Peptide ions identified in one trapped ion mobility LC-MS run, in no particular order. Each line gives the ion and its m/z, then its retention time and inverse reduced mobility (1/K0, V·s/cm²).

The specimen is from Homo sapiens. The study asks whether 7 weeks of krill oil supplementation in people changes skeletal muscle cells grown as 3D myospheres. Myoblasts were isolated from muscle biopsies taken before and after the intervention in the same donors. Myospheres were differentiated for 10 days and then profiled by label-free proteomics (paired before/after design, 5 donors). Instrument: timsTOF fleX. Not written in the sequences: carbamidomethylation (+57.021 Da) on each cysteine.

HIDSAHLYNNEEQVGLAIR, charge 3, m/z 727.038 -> 1/K0 0.897, RT 23.3 min
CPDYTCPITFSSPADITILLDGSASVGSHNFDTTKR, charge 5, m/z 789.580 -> 1/K0 0.984, RT 39.7 min
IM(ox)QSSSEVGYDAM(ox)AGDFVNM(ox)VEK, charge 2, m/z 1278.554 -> 1/K0 1.257, RT 27.9 min
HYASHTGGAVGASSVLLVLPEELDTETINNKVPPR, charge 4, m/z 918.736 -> 1/K0 1.120, RT 33.8 min
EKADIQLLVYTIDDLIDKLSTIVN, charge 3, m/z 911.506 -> 1/K0 0.990, RT 42.2 min
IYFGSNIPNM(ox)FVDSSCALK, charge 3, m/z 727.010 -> 1/K0 0.934, RT 34.8 min
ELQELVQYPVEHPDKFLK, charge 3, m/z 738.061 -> 1/K0 0.971, RT 30.1 min
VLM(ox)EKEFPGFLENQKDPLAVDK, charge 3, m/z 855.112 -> 1/K0 0.975, RT 30.1 min
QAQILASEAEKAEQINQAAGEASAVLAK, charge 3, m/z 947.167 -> 1/K0 1.187, RT 33.0 min
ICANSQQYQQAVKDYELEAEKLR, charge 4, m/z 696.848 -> 1/K0 0.918, RT 30.6 min
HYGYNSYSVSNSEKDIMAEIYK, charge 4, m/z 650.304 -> 1/K0 0.898, RT 30.0 min
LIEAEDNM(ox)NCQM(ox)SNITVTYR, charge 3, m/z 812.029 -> 1/K0 0.895, RT 22.5 min
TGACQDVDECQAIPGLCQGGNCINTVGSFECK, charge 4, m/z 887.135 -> 1/K0 1.059, RT 30.3 min
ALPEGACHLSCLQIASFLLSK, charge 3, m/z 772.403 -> 1/K0 0.900, RT 39.6 min
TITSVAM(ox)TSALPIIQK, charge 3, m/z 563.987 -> 1/K0 0.859, RT 30.4 min
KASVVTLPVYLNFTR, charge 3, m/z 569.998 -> 1/K0 0.868, RT 34.3 min
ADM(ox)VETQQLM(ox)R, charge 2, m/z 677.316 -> 1/K0 0.923, RT 12.1 min
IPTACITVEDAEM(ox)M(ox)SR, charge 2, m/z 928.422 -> 1/K0 1.091, RT 24.2 min